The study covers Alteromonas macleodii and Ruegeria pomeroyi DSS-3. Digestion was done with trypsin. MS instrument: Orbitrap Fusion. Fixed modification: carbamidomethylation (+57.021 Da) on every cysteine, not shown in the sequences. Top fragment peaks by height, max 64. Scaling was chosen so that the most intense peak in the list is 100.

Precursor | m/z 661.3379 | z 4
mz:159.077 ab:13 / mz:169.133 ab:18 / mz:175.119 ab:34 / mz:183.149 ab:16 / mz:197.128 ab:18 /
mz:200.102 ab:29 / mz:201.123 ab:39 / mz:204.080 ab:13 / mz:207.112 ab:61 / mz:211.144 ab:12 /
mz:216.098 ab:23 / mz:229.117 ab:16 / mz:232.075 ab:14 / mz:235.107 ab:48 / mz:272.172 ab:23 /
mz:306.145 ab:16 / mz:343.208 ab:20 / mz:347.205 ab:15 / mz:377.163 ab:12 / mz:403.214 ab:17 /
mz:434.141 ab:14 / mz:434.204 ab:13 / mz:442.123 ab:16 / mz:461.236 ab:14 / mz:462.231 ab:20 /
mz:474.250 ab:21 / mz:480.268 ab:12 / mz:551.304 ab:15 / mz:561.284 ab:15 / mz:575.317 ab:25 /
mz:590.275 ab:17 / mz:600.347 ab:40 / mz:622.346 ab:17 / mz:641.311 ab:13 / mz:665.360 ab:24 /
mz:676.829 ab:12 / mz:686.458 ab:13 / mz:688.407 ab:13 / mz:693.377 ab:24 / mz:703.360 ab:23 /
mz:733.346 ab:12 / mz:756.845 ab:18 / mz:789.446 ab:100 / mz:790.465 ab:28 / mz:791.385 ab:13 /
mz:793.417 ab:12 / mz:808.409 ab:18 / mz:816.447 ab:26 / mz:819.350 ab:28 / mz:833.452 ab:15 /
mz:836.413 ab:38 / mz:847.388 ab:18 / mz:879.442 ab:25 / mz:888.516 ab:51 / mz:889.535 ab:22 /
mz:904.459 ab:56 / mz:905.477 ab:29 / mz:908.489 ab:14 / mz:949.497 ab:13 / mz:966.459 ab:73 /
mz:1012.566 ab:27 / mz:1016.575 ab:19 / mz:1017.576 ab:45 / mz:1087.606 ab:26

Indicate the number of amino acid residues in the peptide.
The peptide has 26 residues.

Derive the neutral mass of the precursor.
Applying (m/z − 1.00728) × 4 yields 2641.322 Da.

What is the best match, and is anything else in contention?
IIAHTEPAAILCASDISADAAAHAPR
Reliability: 99%

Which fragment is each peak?
175.12 y1, 272.17 y2, 343.21 y3, 480.27 y4, 551.30 y5, 622.35 y6, 693.38 y7, 808.41 y8, 879.44 y9, 641.31 y13²⁺, 676.83 y14²⁺, 756.85 y15²⁺, 665.36 b6, 833.45 b8, 1017.58 b10, 791.39 y8-NH3
Probable co-eluting peptide: DTDKEMVFIGGGAGMAPMR, charge 3, m/z 661.64; its peaks: 403.21 y3, 474.25 y4, 733.35 y7, 819.35 b7, 847.39 y9